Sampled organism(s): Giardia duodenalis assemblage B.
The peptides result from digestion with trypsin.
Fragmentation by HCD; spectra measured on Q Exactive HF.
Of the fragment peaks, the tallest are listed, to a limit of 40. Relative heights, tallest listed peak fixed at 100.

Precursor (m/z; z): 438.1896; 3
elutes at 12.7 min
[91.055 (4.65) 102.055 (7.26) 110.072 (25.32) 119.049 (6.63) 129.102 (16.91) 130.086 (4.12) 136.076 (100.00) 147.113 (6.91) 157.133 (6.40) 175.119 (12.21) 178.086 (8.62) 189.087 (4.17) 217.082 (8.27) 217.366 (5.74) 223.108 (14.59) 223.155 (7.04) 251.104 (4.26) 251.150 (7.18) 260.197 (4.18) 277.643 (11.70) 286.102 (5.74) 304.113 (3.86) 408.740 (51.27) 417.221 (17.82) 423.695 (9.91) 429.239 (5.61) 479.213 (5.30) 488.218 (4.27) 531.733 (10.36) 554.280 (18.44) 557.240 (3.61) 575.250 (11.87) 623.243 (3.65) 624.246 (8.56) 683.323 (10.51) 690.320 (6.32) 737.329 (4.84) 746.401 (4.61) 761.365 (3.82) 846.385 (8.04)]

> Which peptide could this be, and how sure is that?
YSSEYEHGNAR
ID confidence: 99%

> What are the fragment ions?
102.055	Imm-E
110.072	Imm-H
136.076	Imm-Y
175.119	y1
189.087	internal-SE-CO
217.082	internal-SE
223.108	a2
251.104	b2
277.643	y5²⁺
286.102	internal-SSE-H2O
304.113	internal-SSE
417.221	y4
423.695	y7²⁺
479.213	y8-H2O²⁺
488.218	y8²⁺
531.733	y9²⁺
554.280	y5
575.250	y10²⁺
683.323	y6
846.385	y7

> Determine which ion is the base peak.
m/z 136.076 is Imm-Y: the immonium ion of tyrosine.